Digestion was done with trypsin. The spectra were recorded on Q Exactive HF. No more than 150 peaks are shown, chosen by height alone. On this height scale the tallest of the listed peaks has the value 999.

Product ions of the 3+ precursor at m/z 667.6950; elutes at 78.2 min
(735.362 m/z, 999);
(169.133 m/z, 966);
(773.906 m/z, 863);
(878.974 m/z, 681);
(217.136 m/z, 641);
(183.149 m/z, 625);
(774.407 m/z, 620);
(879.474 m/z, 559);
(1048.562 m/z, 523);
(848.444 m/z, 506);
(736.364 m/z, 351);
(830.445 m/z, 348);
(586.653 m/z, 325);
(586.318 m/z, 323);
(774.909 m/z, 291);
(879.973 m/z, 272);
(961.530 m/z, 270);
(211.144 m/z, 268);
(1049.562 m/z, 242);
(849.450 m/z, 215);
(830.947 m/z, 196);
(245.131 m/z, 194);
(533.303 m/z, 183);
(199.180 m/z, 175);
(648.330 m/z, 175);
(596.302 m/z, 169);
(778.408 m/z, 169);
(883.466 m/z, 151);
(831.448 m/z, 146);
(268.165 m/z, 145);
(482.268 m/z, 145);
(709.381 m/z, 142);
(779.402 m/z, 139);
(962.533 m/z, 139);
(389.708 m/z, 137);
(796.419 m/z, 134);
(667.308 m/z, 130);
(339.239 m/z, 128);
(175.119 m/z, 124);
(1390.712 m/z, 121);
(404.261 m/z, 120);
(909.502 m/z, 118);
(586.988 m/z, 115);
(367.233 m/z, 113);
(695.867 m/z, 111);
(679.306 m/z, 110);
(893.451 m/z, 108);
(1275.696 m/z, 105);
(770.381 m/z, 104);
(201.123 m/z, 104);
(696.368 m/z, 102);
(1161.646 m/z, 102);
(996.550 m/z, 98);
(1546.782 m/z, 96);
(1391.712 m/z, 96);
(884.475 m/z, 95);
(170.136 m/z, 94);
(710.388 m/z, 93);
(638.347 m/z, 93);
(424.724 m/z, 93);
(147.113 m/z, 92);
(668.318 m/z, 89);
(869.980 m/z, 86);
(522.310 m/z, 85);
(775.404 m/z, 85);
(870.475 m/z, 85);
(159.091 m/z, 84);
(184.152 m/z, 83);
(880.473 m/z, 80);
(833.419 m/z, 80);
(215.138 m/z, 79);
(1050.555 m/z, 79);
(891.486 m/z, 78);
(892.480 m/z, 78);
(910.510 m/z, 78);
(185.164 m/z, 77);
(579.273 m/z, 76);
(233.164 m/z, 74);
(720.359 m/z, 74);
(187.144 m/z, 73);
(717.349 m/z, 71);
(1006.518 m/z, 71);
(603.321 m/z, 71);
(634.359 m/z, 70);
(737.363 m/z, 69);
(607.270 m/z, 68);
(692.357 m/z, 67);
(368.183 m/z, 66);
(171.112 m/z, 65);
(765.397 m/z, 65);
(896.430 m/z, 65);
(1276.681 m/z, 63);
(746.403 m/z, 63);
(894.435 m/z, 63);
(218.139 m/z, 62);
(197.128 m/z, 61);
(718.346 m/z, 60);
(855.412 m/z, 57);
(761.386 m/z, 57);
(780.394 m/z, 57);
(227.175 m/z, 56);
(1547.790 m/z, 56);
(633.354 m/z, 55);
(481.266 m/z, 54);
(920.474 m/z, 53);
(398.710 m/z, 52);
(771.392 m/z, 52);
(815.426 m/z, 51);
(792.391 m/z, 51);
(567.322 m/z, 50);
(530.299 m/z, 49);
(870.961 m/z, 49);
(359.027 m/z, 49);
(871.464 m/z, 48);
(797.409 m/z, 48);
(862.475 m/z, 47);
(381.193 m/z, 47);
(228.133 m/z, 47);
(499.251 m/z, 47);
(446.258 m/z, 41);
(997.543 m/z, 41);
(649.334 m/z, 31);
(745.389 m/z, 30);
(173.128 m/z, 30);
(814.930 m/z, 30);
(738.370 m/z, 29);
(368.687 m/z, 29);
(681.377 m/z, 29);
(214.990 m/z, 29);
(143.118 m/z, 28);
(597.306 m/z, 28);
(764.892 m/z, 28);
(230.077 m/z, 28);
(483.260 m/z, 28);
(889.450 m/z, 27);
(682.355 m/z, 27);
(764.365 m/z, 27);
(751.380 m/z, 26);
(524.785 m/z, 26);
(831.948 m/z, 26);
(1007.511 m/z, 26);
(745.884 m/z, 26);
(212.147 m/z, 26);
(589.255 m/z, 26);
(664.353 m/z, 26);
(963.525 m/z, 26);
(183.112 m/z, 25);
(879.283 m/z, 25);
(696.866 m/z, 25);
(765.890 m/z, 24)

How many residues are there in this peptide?
Length: 18 residues.

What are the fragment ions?
147.113 (y(1)), 404.261 (y(3)), 533.303 (y(4)), 648.330 (y(5)), 735.362 (y(6)), 368.183 (y(6)^2), 848.444 (y(7)), 424.724 (y(7)^2), 961.530 (y(8)), 481.266 (y(8)^2), 1048.562 (y(9)), 524.785 (y(9)^2), 1161.646 (y(10)), 1275.696 (y(11)), 638.347 (y(11)^2), 1390.712 (y(12)), 695.867 (y(12)^2), 745.389 (y(13)^2), 773.906 (y(14)^2), 830.445 (y(15)^2), 878.974 (y(16)^2), 586.318 (y(16)^3), 245.131 (b(2)), 717.349 (y(6)-H2O), 764.892 (y(14)-H2O^2), 765.397 (y(14)-NH3^2), 217.136 (a(2)), 143.118 (int. LG-CO), 171.112 (int. LG), 173.128 (int. LS-CO), 183.112 (int. LS-H2O), 183.149 (int. PL-CO), 199.180 (int. LI-CO), 201.123 (int. LS), 211.144 (int. PL), 227.175 (int. LI), 228.133 (int. NL), 230.077 (int. DN), 268.165 (int. PLG), 367.233 (int. PLGV), 596.302 (int. PLGVDN), 184.152 (int. PL-CO M+1), 212.147 (int. PL M+1), 218.139 (a(2) M+1), 368.687 (y(6)^2 M+1), 586.653 (y(16)^3 M+1), 586.988 (y(16)^3 M+2), 597.306 (int. PLGVDN M+1), 649.334 (y(5) M+1), 696.368 (y(12)^2 M+1), 696.866 (y(12)^2 M+2), 718.346 (y(6)-H2O M+1), 736.364 (y(6) M+1), 737.363 (y(6) M+2), 738.370 (y(6) M+3), 745.884 (y(13)^2 M+1), 774.407 (y(14)^2 M+1), 774.909 (y(14)^2 M+2), 775.404 (y(14)^2 M+3), 830.947 (y(15)^2 M+1), 831.448 (y(15)^2 M+2), 831.948 (y(15)^2 M+3), 849.450 (y(7) M+1), 879.474 (y(16)^2 M+1), 879.973 (y(16)^2 M+2), 880.473 (y(16)^2 M+3), 962.533 (y(8) M+1), 1049.562 (y(9) M+1), 1391.712 (y(12) M+1)

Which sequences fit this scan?
- LMPLGVDNLSLISDETRK (99%)